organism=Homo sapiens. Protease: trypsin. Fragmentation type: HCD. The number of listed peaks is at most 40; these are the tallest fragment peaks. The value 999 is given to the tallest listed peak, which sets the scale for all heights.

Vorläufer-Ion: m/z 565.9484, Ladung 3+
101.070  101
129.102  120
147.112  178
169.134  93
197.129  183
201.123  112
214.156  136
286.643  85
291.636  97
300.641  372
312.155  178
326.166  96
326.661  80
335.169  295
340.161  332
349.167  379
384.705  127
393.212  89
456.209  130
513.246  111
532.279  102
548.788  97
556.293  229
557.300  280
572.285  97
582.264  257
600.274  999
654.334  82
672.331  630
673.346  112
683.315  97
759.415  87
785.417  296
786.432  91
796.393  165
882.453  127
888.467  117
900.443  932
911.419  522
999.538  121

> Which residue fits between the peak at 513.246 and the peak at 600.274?
The residue matching the gap of 87.028 is serine (S), residue mass 87.032.

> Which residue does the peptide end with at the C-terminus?
K, lysine.

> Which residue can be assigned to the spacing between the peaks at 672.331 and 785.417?
That is a gap of 113.086, so it matches leucine or isoleucine (L/I) (residue mass 113.084).

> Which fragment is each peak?
| m/z | ion |
|---|---|
| 147.112 | y1 +K |
| 557.300 | y5 |
| 672.331 | y6 +D |
| 785.417 | y7 +I |
| 393.212 | y7²⁺ |
| 900.443 | y8 +D |
| 548.788 | y10²⁺ +PV |
| 513.246 | b4 |
| 600.274 | b5 +S |
| 300.641 | b5²⁺ |
| 349.167 | b6²⁺ +P |
| 796.393 | b7 +V |
| 911.419 | b8 +D |
| 456.209 | b8²⁺ |
| 129.102 | y1-H2O |
| 201.123 | y2-NH3 |
| 582.264 | b5-H2O |
| 291.636 | b5-H2O²⁺ |
| 340.161 | b6-H2O²⁺ |
| 169.134 | PV-CO internal |
| 197.129 | PV internal |
| 312.155 | PVD internal |
| 101.070 | Imm-Q |

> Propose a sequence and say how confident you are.
#1 [Acetyl]-GERQSPVDIDTHTAK | 99%

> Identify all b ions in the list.
b4, b5, b6, b7 and b8.

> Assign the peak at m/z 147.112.
m/z 147.112 is identified as y1, representing the last residue (K), charge 1+.

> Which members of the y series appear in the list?
y1, y5, y6, y7, y8 and y10.

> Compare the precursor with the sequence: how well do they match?
Since the calculated m/z is 565.9481, the error works out to +0.6 ppm.